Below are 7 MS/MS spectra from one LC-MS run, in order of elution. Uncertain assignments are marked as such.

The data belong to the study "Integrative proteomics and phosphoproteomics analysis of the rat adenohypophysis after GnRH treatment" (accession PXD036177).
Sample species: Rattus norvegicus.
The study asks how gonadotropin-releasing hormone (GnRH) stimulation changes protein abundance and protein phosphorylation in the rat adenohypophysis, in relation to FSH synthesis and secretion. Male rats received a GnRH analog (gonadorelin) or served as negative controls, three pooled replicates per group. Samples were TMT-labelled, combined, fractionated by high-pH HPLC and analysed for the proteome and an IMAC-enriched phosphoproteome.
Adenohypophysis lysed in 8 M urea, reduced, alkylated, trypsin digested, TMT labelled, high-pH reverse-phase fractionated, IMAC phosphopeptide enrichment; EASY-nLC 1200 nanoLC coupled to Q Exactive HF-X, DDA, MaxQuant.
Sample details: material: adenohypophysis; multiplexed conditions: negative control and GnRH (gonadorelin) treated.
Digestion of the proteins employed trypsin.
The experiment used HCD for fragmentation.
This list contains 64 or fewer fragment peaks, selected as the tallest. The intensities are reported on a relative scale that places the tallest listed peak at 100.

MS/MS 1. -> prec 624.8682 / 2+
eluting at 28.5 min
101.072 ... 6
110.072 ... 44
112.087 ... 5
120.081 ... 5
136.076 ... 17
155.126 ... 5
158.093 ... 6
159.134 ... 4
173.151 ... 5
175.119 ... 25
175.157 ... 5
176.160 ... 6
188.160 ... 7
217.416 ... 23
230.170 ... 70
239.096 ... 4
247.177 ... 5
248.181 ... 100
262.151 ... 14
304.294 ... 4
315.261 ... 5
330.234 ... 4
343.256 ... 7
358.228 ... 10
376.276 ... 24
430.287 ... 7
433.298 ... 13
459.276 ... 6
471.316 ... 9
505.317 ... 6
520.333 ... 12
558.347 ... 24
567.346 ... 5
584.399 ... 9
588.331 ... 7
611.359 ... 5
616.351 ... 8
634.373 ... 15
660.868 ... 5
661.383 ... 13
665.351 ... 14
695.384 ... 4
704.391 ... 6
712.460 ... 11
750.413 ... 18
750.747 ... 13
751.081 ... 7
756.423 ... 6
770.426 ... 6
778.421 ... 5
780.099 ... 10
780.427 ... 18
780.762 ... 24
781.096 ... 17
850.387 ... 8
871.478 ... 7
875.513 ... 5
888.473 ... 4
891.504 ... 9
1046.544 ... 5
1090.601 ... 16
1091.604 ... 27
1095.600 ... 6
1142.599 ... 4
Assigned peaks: immonium Q at 101.072, immonium R-NH3 at 112.087, immonium Y at 136.076, y1-NH3 at 158.093, y1 at 175.119, cleaved tag at 230.170, a1 at 330.234, b1 at 358.228, b2 at 471.316, b3 at 584.399, parent-NH3 2+ at 616.351, b4 at 712.460, y6 at 778.421, b5 at 875.513, y7 at 891.504
Candidate sequences:
* (+229.16)-QLLQYQAR (90%)
Precursor mass error: +2.3 ppm
Explained intensity: 25%
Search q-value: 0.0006
Neutral mass: 1247.722 Da

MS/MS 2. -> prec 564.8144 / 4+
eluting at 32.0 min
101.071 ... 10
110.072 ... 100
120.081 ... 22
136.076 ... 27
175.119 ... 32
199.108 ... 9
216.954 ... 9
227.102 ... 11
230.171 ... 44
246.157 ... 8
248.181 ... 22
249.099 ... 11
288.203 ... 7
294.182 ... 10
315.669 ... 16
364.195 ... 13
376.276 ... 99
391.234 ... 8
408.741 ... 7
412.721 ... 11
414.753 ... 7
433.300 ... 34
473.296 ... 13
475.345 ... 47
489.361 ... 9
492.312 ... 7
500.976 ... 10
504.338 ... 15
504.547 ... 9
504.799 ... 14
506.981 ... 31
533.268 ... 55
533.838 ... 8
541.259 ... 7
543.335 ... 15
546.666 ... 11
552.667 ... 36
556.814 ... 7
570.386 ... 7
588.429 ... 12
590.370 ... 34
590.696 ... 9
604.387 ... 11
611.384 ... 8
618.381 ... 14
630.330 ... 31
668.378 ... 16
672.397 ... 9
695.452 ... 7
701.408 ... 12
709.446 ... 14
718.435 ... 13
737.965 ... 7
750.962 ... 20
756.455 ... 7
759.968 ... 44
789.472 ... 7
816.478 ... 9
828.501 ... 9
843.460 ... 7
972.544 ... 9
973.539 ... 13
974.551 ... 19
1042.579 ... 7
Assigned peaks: cleaved tag at 230.171, internal PPV at 294.182, y1 at 376.276, internal PPPV at 391.234, y6 2+ at 408.741, y2 at 433.300, y3 at 504.338, b3 at 533.268, y4 at 618.381, b4 at 630.330, y11 2+ at 668.378, y5-H2O at 701.408, y6 at 816.478, y8 at 1042.579
Candidate sequences:
* (+229.16)-SSEPPPPPPVPEPTNAGK(+229.16) (99%)
Precursor mass error: +3.6 ppm
Explained intensity: 31%
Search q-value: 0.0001
Neutral mass: 2255.228 Da

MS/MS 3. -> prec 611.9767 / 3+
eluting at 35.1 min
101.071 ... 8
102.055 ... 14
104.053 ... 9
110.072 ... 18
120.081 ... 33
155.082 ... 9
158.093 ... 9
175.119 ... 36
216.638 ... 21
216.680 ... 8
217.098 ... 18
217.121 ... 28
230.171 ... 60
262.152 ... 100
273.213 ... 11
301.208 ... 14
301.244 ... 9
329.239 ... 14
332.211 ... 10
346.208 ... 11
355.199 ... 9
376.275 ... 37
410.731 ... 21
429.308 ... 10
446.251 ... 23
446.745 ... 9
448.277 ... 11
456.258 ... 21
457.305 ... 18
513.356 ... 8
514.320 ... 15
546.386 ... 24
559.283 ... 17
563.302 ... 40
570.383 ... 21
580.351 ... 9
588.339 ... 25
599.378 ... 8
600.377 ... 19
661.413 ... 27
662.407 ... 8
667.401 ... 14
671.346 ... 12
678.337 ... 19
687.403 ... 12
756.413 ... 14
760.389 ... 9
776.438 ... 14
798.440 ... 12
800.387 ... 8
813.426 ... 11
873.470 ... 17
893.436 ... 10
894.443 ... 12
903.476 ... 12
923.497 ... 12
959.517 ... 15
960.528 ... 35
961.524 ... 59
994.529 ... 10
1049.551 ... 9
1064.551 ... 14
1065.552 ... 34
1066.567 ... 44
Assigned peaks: immonium Q at 101.071, immonium E at 102.055, immonium M at 104.053, y1-NH3 at 158.093, y1 at 175.119, cleaved tag at 230.171, y2 at 262.152, a3 at 429.308, y4 at 456.258, b3 at 457.305, b4 at 588.339, y6 at 671.346, b5 at 687.403, y7 at 800.387, b7 at 903.476
Candidate sequences:
* (+229.16)-GGLMVSEMESQPPSR (99%)
Precursor mass error: +6.5 ppm
Explained intensity: 29%
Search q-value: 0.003
Neutral mass: 1832.908 Da

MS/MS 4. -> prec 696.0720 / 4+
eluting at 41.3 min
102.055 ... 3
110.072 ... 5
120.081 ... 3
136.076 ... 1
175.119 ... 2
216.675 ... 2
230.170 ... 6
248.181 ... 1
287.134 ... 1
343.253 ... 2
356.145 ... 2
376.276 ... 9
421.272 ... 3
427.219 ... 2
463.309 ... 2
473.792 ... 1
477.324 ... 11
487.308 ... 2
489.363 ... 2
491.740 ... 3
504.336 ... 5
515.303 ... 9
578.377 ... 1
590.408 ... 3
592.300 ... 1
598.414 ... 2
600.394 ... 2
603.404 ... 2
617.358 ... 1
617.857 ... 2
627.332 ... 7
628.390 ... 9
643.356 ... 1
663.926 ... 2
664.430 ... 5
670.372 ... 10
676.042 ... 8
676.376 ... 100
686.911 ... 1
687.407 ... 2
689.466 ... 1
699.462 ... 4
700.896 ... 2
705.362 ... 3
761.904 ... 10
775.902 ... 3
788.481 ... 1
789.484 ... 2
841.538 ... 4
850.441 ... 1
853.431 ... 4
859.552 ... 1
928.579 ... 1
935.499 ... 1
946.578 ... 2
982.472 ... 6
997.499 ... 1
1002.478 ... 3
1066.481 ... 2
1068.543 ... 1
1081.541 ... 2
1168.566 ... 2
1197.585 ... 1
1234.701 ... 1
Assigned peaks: immonium E at 102.055, immonium H at 110.072, immonium F at 120.081, y1 at 175.119, cleaved tag at 230.170, a3 at 487.308, b3 at 515.303, a4 at 600.394, b4 at 628.390, y8-CH4SO at 1002.478, y8 at 1066.481
Candidate sequences:
* (+229.16)-VGELPSETC(+57.02)NDFHPM(+15.99)FFTHDR (60%)
Neutral mass: 2780.259 Da

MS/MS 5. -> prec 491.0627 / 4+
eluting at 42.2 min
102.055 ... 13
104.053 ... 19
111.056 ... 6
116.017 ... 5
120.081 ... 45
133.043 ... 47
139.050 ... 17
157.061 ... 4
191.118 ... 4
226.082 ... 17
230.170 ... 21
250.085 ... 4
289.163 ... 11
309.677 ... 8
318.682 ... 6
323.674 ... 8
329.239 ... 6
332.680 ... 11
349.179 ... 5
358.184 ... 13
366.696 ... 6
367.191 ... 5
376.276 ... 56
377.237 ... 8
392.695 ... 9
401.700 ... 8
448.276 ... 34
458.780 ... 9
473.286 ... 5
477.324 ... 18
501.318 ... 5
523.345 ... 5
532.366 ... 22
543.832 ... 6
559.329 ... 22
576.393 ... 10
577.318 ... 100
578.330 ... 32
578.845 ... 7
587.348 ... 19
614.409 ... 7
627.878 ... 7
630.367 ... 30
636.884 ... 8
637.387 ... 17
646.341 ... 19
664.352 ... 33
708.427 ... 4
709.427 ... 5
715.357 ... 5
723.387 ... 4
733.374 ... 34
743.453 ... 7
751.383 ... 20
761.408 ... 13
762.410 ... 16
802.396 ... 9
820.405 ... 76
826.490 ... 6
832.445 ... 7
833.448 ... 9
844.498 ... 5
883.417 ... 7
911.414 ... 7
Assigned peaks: cleaved tag at 230.170, y1 at 376.276, b4 2+ at 458.780, y2 at 477.324, y8 2+ at 523.345, b6 2+ at 543.832, y3 at 576.393, b7 2+ at 587.348, b8-H2O 2+ at 627.878, b8 2+ at 636.884
Candidate sequences:
* (+229.16)-DK(+229.16)VDVASVIVTK(+229.16) (90%)
Precursor mass error: +2.0 ppm
Explained intensity: 16%
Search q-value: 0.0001
Neutral mass: 1960.222 Da

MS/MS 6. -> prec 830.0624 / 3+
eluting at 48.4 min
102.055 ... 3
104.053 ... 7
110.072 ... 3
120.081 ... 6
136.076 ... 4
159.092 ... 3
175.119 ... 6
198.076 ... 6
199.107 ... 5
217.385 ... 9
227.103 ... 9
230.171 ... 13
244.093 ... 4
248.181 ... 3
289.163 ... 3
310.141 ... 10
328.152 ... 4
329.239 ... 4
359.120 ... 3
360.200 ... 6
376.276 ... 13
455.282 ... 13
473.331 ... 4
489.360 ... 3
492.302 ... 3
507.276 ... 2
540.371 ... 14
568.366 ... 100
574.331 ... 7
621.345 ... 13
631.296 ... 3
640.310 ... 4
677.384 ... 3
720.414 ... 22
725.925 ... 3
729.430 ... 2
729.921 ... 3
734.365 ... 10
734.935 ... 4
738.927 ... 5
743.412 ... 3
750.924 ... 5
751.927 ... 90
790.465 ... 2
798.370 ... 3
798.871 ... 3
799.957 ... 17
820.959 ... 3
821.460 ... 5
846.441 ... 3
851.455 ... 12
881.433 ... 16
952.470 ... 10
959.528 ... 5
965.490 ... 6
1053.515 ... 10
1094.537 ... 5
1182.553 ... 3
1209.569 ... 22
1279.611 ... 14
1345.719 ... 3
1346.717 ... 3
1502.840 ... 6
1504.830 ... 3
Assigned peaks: immonium E at 102.055, immonium M at 104.053, immonium F at 120.081, immonium Y at 136.076, y1 at 175.119, cleaved tag at 230.171, y2 at 289.163, internal PET-H2O at 310.141, internal PET at 328.152, b1 at 329.239, internal NED at 359.120, y3 at 360.200, b2 at 492.302, y5 at 574.331, b3 at 621.345, y11 2+ at 640.310, b4 at 720.414, y6 at 734.365, b5 at 851.455, y7 at 881.433, y8 at 952.470, b6 at 965.490, y9 at 1053.515, b7 at 1094.537, y10 at 1182.553, b8 at 1209.569, y11 at 1279.611
Candidate sequences:
* (+229.16)-VYEVMNEDPETAFC(+57.02)TLANR (99%)
Precursor mass error: +1.6 ppm
Explained intensity: 38%
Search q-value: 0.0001
Neutral mass: 2487.165 Da

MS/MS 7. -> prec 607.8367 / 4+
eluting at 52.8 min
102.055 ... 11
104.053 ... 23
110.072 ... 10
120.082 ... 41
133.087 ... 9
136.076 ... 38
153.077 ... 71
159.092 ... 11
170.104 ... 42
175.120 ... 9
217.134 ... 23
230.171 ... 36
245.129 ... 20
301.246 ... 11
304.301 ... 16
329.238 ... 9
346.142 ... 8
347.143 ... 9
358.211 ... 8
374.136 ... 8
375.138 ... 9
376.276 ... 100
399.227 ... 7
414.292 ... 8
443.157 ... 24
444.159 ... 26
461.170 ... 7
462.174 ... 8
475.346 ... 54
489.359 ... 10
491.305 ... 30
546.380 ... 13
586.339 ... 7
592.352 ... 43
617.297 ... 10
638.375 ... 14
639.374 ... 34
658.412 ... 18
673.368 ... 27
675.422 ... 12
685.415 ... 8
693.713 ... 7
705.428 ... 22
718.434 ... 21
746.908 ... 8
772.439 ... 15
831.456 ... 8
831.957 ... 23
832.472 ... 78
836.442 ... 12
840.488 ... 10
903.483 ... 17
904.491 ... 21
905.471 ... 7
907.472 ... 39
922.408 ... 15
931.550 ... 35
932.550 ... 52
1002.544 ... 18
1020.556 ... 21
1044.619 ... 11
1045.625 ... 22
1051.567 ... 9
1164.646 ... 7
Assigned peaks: immonium E at 102.055, immonium M at 104.053, immonium F at 120.082, immonium Y at 136.076, cleaved tag at 230.171, internal IPF at 358.211, y1 at 376.276, y2 at 475.346, b3 at 586.339, internal PFLGSD at 617.297, b4 at 673.368, b5 at 836.442, b6 at 907.472, b7-H2O at 1002.544, b7 at 1020.556, y8 at 1051.567, y9 at 1164.646
Candidate sequences:
* (+229.16)-ELNSYAIPFLGSDMSVVK(+229.16) (99%)
Precursor mass error: +2.1 ppm
Explained intensity: 34%
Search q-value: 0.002
Neutral mass: 2427.318 Da